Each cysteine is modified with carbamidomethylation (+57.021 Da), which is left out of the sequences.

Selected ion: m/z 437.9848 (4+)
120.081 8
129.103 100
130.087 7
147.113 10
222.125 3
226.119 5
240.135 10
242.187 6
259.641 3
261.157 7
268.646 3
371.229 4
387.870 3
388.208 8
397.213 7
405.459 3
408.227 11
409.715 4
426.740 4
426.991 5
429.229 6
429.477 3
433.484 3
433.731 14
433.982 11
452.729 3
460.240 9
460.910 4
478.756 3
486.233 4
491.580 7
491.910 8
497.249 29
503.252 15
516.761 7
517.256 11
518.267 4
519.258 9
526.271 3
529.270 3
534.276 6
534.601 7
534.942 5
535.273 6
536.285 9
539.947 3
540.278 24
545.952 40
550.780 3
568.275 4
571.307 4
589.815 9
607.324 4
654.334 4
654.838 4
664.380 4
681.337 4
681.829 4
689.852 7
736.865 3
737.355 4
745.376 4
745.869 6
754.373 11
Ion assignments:
147.113: y1+
261.157: y2+
408.227: y3+
536.285: y4+
268.646: y4++
664.380: y5+
397.213: y6++
589.815: y9++
654.334: y10++
689.852: y11++
460.240: y11+++
754.373: y12++
503.252: y12+++
545.952: y13+++
409.715: y13++++
242.187: b2+
371.229: b3+
571.307: b5+
478.756: b8++
607.324: b10++
534.942: b13+++
129.103: y1-H2O+
130.087: y1-NH3+
519.258: y4-NH3+
388.208: y6-H2O++
452.729: y7-H2O++
516.761: y8-H2O++
517.256: y8-NH3++
681.337: y11-NH3++
745.376: y12-H2O++
745.869: y12-NH3++
534.276: b9-H2O++
433.484: precursor-H2O++++
433.731: precursor-NH3++++
120.081: immonium F
433.982: precursor-NH3++++ isotope
535.273: b13+++ isotope
654.838: y10++ isotope
Hits:
  LKEAEKQEEKQFNK (0.99)
Mods: none | Formula: C76H125N21O26 | Theoretical neutral mass: 1747.9105 Da | Precursor error: -0.2 ppm | Backbone bonds with an ion: 11 of 13 | Protein match: SLIT-ROBO Rho GTPase-activating protein 3 (SRGAP3, O43295) | Species: Homo sapiens | Precursor neutral mass: 1747.910 Da

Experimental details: Sample organism: Homo sapiens. Digestion of the proteins employed trypsin. Fragmentation was done with HCD.